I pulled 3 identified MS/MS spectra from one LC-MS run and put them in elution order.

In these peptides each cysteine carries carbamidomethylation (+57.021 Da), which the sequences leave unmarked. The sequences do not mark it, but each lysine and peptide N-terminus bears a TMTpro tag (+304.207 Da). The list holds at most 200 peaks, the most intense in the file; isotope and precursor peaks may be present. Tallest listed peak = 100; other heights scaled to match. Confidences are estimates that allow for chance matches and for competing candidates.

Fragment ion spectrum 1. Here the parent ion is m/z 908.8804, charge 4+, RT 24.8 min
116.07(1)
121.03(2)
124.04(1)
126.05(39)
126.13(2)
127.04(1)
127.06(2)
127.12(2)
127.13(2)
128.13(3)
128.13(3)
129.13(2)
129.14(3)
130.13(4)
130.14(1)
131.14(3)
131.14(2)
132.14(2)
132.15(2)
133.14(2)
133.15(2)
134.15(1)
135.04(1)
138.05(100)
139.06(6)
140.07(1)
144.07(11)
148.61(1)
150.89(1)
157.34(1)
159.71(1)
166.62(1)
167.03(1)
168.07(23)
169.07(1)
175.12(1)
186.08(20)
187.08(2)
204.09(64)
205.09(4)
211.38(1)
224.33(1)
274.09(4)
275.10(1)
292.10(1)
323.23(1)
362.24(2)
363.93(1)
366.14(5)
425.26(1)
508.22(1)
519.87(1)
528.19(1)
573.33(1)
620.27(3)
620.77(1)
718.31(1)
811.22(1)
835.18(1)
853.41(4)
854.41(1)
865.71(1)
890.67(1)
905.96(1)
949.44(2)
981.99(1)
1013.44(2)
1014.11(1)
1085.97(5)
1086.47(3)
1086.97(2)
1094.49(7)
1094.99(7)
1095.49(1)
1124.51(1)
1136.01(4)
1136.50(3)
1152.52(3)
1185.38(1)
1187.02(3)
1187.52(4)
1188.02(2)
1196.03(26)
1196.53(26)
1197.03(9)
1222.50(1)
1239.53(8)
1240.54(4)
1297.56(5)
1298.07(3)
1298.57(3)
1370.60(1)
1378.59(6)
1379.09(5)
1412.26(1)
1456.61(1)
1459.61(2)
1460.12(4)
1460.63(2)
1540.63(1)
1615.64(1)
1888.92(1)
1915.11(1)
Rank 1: GPNCSEPECPGNCHLR carrying about 1445 Da of N-glycan of unsettled composition
Confidence in the match: 90%
Fragment ions: 126.13 (tag reporter); 127.12 (tag reporter); 127.13 (tag reporter); 128.13 (tag reporter); 128.13 (tag reporter); 129.13 (tag reporter); 129.14 (tag reporter); 130.13 (tag reporter); 130.14 (tag reporter); 131.14 (tag reporter); 131.14 (tag reporter); 132.14 (tag reporter); 132.15 (tag reporter); 133.14 (tag reporter); 133.15 (tag reporter); 134.15 (tag reporter); 138.05 (oxonium HexNAc fragment); 139.06 (oxonium HexNAc fragment isotope); 144.07 (oxonium HexNAc fragment); 168.07 (oxonium HexNAc-2H2O); 169.07 (oxonium HexNAc-2H2O isotope); 175.12 (y1); 186.08 (oxonium HexNAc-H2O); 187.08 (oxonium HexNAc-H2O isotope); 204.09 (oxonium HexNAc); 205.09 (oxonium HexNAc isotope); 362.24 (b1); 366.14 (oxonium HexHexNAc); 528.19 (oxonium Hex2HexNAc); 573.33 (b3); 620.27 (y10(2+)); 620.77 (y10(2+) isotope); 853.41 (y7); 854.41 (y7 isotope); 949.44 (b6); 1013.44 (y8); 1094.49 (Y0(2+)); 1094.99 (Y0(2+) isotope); 1095.49 (Y0(2+) 2nd isotope); 1196.03 (Y1(2+)); 1196.53 (Y1(2+) isotope); 1197.03 (Y1(2+) 2nd isotope); 1239.53 (y10); 1240.54 (y10 isotope); 1297.56 (Y2(2+)); 1298.07 (Y2(2+) isotope); 1298.57 (Y2(2+) 2nd isotope); 1378.59 (Y3(2+)); 1379.09 (Y3(2+) isotope); 1459.61 (Y4(2+)); 1460.12 (Y4(2+) isotope); 1460.63 (Y4(2+) 2nd isotope); 1540.63 (Y5(2+)); 1615.64 (y13)

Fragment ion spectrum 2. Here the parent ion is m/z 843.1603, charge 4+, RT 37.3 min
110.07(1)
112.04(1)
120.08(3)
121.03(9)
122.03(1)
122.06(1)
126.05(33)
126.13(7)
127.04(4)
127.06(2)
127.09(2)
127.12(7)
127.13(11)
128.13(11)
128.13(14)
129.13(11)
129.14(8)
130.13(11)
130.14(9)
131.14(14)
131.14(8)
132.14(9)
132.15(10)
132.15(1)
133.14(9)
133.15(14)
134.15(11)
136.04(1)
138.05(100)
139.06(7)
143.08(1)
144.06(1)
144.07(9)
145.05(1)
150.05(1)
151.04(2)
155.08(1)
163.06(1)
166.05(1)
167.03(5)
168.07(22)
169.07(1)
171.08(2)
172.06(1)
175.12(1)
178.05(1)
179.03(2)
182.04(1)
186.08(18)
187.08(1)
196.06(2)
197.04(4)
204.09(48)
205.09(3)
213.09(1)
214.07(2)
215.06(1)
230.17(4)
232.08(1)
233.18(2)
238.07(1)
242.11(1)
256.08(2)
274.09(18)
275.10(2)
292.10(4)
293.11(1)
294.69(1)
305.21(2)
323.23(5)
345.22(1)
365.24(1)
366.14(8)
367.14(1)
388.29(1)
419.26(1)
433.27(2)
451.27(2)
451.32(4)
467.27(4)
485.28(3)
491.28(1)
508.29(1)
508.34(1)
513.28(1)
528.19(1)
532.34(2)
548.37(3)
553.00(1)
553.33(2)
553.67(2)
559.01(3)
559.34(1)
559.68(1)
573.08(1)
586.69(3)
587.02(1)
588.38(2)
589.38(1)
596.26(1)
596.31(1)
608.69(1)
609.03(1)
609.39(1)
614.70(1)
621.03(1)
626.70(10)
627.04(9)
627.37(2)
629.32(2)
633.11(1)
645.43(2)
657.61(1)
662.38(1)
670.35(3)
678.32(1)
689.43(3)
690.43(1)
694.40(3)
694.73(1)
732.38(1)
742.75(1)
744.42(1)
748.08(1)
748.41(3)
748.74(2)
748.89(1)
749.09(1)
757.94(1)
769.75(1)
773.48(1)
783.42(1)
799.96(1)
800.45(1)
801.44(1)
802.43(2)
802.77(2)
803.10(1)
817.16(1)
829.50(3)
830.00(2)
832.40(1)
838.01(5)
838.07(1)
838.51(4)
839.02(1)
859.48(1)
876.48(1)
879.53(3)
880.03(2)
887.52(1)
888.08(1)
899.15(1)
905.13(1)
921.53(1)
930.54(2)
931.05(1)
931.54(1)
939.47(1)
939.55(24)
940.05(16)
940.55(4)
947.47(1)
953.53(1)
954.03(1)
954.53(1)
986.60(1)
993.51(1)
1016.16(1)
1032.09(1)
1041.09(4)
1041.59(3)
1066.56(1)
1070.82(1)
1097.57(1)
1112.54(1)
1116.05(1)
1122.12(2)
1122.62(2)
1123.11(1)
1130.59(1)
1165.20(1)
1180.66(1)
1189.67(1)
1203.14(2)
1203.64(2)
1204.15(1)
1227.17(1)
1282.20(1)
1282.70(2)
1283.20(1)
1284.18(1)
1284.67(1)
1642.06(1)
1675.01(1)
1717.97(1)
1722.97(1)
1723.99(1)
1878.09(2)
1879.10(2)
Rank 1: QVIQNVTHK plus an N-glycan near 1695 Da; its composition is open
Confidence in the match: 90%
Fragment ions: 126.13 (tag reporter); 127.12 (tag reporter); 127.13 (tag reporter); 128.13 (tag reporter); 128.13 (tag reporter); 129.13 (tag reporter); 129.14 (tag reporter); 130.13 (tag reporter); 130.14 (tag reporter); 131.14 (tag reporter); 131.14 (tag reporter); 132.14 (tag reporter); 132.15 (tag reporter); 132.15 (tag reporter); 133.14 (tag reporter); 133.15 (tag reporter); 134.15 (tag reporter); 138.05 (oxonium HexNAc fragment); 139.06 (oxonium HexNAc fragment isotope); 144.07 (oxonium HexNAc fragment); 168.07 (oxonium HexNAc-2H2O); 169.07 (oxonium HexNAc-2H2O isotope); 186.08 (oxonium HexNAc-H2O); 187.08 (oxonium HexNAc-H2O isotope); 204.09 (oxonium HexNAc); 205.09 (oxonium HexNAc isotope); 274.09 (oxonium NeuAc-H2O); 275.10 (oxonium NeuAc-H2O isotope); 292.10 (oxonium NeuAc); 293.11 (oxonium NeuAc isotope); 305.21 (whole tag); 345.22 (y3(2+)); 366.14 (oxonium HexHexNAc); 367.14 (oxonium HexHexNAc isotope); 433.27 (b1); 451.32 (y1); 532.34 (b2); 559.01 (Y0(3+)); 559.34 (Y0(3+) isotope); 559.68 (Y0(3+) 2nd isotope); 588.38 (y2); 589.38 (y2 isotope); 626.70 (Y1(3+)); 627.04 (Y1(3+) isotope); 627.37 (Y1(3+) 2nd isotope); 645.43 (b3); 689.43 (y3); 690.43 (y3 isotope); 694.40 (Y2(3+)); 694.73 (Y2(3+) isotope); 748.41 (Y3(3+)); 748.74 (Y3(3+) isotope); 802.43 (Y4(3+)); 802.77 (Y4(3+) isotope); 803.10 (Y4(3+) 2nd isotope); 838.01 (Y0(2+)); 838.51 (Y0(2+) isotope); 839.02 (Y0(2+) 2nd isotope); 887.52 (b5); 939.55 (Y1(2+)); 940.05 (Y1(2+) isotope); 940.55 (Y1(2+) 2nd isotope); 1041.09 (Y2(2+)); 1041.59 (Y2(2+) isotope); 1122.12 (Y3(2+)); 1122.62 (Y3(2+) isotope); 1123.11 (Y3(2+) 2nd isotope); 1203.14 (Y4(2+)); 1203.64 (Y4(2+) isotope); 1204.15 (Y4(2+) 2nd isotope); 1878.09 (Y1); 1879.10 (Y1 isotope)

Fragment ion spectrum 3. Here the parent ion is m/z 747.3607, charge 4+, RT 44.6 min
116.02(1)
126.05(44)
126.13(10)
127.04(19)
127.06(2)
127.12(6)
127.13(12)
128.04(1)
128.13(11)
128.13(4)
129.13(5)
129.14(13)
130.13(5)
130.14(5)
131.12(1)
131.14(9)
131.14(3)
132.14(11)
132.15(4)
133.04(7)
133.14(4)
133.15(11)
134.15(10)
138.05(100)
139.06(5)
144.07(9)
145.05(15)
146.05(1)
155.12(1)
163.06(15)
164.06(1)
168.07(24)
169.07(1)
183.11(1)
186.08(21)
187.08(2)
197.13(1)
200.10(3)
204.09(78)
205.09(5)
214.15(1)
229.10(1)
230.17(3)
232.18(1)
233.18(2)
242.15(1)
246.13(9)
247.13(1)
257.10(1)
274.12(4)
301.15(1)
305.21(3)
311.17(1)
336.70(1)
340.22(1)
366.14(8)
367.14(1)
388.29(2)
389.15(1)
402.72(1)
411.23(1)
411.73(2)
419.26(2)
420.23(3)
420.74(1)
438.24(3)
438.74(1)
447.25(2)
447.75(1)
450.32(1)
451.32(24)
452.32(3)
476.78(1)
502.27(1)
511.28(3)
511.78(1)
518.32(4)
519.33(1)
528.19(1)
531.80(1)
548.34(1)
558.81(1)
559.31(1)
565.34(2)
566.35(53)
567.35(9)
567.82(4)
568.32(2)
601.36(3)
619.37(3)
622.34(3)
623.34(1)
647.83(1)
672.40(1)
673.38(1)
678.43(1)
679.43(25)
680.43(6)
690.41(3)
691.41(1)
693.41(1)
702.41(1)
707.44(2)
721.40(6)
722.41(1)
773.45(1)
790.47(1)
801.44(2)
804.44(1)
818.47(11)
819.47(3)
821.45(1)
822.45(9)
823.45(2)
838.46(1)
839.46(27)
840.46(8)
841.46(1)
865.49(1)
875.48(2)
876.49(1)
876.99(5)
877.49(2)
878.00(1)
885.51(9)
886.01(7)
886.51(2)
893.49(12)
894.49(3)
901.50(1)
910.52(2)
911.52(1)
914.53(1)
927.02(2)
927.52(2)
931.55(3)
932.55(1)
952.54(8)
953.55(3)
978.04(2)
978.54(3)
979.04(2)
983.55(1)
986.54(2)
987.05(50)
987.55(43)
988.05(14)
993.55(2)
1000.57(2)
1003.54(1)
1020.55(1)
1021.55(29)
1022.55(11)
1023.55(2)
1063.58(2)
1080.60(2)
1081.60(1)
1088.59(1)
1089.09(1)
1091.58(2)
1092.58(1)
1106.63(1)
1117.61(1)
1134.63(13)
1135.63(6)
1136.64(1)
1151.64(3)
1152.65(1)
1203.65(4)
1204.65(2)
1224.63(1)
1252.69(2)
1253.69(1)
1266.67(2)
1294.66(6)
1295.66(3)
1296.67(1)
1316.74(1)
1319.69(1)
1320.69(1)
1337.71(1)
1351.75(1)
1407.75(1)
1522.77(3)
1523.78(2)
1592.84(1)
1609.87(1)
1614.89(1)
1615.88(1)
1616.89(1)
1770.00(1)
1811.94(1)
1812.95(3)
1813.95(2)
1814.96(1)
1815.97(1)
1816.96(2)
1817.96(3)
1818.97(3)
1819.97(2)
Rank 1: N(+1216.42)VTAQICIDK
Confidence in the match: 90%
Precursor mass error: -3.2 ppm
Share of listed intensity explained: 69%
Fragment ions: 126.13 (tag reporter); 127.12 (tag reporter); 127.13 (tag reporter); 128.13 (tag reporter); 128.13 (tag reporter); 129.13 (tag reporter); 129.14 (tag reporter); 130.13 (tag reporter); 130.14 (tag reporter); 131.14 (tag reporter); 131.14 (tag reporter); 132.14 (tag reporter); 132.15 (tag reporter); 133.04 (imm. C(cam)); 133.14 (tag reporter); 133.15 (tag reporter); 134.15 (tag reporter); 138.05 (oxonium HexNAc fragment); 139.06 (oxonium HexNAc fragment isotope); 144.07 (oxonium HexNAc fragment); 168.07 (oxonium HexNAc-2H2O); 169.07 (oxonium HexNAc-2H2O isotope); 186.08 (oxonium HexNAc-H2O); 187.08 (oxonium HexNAc-H2O isotope); 200.10 (AQ internal); 204.09 (oxonium HexNAc); 205.09 (oxonium HexNAc isotope); 214.15 (QI-28 internal); 242.15 (QI internal); 246.13 (IC-28 internal); 247.13 (IC-28 internal isotope); 274.12 (IC internal); 301.15 (TAQ internal); 305.21 (whole tag); 366.14 (oxonium HexHexNAc); 367.14 (oxonium HexHexNAc isotope); 389.15 (CID internal); 411.23 (y4-18(2+)); 419.26 (b1); 420.23 (y4(2+)); 420.74 (y4(2+) isotope); 451.32 (y1); 452.32 (y1 isotope); 518.32 (b2); 519.33 (b2 isotope); 528.19 (oxonium Hex2HexNAc); 548.34 (y2-18); 566.35 (y2); 567.35 (y2 isotope); 601.36 (b3-18); 619.37 (b3); 679.43 (y3); 680.43 (y3 isotope); 690.41 (b4); 691.41 (b4 isotope); 790.47 (a5); 801.44 (b5-17); 818.47 (b5); 819.47 (b5 isotope); 821.45 (y4-18); 839.46 (y4); 840.46 (y4 isotope); 841.46 (y4 2nd isotope); 885.51 (Y0(2+)); 886.01 (Y0(2+) isotope); 886.51 (Y0(2+) 2nd isotope); 931.55 (b6); 932.55 (b6 isotope); 952.54 (y5); 953.55 (y5 isotope); 987.05 (Y1(2+)); 987.55 (Y1(2+) isotope); 988.05 (Y1(2+) 2nd isotope); 1063.58 (y6-17); 1080.60 (y6); 1081.60 (y6 isotope); 1091.58 (b7); 1092.58 (b7 isotope); 1151.64 (y7); 1152.65 (y7 isotope); 1252.69 (y8); 1253.69 (y8 isotope); 1319.69 (b9); 1320.69 (b9 isotope); 1351.75 (y9)

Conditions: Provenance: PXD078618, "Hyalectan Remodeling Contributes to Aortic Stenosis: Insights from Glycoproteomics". The sample derives from Homo sapiens. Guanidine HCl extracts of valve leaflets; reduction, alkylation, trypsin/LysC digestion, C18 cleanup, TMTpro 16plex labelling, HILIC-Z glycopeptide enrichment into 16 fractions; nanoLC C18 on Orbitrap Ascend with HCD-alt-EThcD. Sample details: material: aortic valve leaflet; extract: guanidine HCl extract, glycopeptide enriched (HILIC-Z); multiplexed groups: control valve, noncalcified and calcified regions of diseased valve, pooled reference. The protease here was trypsin. For these measurements the instrument was Orbitrap Ascend and fragmentation was done by HCD.